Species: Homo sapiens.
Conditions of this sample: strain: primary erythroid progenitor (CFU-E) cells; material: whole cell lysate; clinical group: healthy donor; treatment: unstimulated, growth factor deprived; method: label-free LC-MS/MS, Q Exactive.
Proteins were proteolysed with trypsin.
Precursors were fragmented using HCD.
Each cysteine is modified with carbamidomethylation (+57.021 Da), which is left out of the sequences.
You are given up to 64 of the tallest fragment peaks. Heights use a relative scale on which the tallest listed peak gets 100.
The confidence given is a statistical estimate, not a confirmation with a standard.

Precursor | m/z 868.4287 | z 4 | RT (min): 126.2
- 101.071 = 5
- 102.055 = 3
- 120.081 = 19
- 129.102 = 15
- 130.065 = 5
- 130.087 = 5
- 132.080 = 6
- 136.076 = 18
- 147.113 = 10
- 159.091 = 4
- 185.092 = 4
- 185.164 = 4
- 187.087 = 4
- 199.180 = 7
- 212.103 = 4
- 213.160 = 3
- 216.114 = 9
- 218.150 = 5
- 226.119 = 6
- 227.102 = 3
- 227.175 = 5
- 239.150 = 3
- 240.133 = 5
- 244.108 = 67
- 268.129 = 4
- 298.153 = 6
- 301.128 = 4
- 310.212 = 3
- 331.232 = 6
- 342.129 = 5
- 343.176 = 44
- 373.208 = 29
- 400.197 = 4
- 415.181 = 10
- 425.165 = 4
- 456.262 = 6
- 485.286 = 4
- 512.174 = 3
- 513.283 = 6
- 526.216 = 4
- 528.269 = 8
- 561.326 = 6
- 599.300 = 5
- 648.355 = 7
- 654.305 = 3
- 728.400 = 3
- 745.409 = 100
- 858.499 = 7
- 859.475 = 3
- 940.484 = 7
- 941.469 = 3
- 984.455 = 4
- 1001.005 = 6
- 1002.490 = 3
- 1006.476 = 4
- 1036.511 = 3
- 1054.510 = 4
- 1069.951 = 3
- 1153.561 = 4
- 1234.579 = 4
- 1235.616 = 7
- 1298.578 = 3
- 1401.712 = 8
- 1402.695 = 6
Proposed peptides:
* GWVLGPNNYYSFASQQQKPEDTTIPSTELAK via the M+1 peak: tentative
* GWVLGPNN[+0.9840]YYSFASQQQKPEDTTIPSTELAK: doubtful
* GWVLGPN[+0.9840]NYYSFASQQQKPEDTTIPSTELAK: doubtful
Source protein: 26S proteasome non-ATPase regulatory subunit 8 (PSMD8, P48556) | Protein positions: 307-337 | Species: Homo sapiens
Peak assignments (best match): y7 745.409, b2 244.108, b3 343.176, y7++ 373.208, F immonium 120.081, Y immonium 136.076, y1-H2O 129.102, y1 147.113, int(PSTE) 415.181, a2 216.114, y13 1401.712, int(PSTEL) 528.269, y8 858.499, y6 648.355, b4 456.262, y18++ 1001.005, b5 513.283, y3 331.232, y5 561.326, y1-NH3 130.087, y2 218.150, int(PSTELA) 599.300, int(PED) 342.129, Q immonium 101.071, int(PN) 212.103, int(PS) 185.092, int(VL-CO) 185.164, y21++ 1153.561, W immonium 159.091, a5 485.286, b9-NH3 984.455, int(PE) 227.102, int(VL) 213.160, E immonium 102.055